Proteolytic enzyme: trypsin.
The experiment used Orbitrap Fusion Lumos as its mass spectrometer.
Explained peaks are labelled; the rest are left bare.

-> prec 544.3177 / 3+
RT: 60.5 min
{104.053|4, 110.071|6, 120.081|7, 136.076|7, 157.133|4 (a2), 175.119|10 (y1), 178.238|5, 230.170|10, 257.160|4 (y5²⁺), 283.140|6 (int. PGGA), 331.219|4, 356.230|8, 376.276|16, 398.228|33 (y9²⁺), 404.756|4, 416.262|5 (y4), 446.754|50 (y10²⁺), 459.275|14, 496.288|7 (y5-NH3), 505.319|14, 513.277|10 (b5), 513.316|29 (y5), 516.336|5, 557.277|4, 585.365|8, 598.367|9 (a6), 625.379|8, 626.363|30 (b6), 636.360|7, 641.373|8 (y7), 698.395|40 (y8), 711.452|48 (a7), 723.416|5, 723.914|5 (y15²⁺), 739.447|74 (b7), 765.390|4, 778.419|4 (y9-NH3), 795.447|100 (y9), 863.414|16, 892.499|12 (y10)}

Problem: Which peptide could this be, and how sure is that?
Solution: ALGRDLLPPGGAPAGLR
P(correct): 99%
Other contenders: none

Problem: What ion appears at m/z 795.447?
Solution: Peak at m/z 795.447, assigned y9: the last 9 residues (PGGAPAGLR), charge 1+.

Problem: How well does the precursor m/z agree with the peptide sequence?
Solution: m/z (calc) = 544.3178; error = -0.1 ppm.